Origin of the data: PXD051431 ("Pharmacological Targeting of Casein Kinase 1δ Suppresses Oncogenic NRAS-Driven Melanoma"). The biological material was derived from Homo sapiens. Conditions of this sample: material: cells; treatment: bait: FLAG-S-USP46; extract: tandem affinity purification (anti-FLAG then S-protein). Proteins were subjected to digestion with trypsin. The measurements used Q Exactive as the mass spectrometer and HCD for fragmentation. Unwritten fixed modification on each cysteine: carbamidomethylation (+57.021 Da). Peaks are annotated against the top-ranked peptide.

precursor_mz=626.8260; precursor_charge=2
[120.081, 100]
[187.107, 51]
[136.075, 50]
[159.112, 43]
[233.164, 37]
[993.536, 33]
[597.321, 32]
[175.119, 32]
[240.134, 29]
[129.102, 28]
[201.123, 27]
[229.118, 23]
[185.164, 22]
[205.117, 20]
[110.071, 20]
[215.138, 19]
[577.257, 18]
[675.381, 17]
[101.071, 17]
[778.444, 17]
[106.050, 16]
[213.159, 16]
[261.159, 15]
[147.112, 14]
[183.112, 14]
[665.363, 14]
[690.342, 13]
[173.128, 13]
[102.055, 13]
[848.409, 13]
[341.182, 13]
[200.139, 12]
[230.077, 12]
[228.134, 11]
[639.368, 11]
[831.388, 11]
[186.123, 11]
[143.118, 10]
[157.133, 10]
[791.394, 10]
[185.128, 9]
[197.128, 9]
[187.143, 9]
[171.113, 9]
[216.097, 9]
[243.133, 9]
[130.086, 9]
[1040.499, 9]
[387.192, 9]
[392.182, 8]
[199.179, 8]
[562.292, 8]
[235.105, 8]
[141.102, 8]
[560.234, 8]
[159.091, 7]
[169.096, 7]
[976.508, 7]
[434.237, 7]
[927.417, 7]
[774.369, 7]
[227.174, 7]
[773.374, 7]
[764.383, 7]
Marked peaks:
  106.050 y1
  205.117 y2
  229.118 b2
  392.182 b3
  577.257 b5
  690.342 b6
  791.394 b7
  848.409 b8
  187.107 y2-H2O
  560.234 b5-NH3
  773.374 b7-H2O
  774.369 b7-NH3
  831.388 b8-NH3
  201.123 a2
  136.075 Y immonium
Call: IDYANLTGISVS (almost certain)
PTMs: none | Formula: C55H89N13O20 | Matched intensity: 26% | Bonds covered: 8 of 11 | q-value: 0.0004 | Organism: Homo sapiens | Peptide ends: one end was not made by the enzyme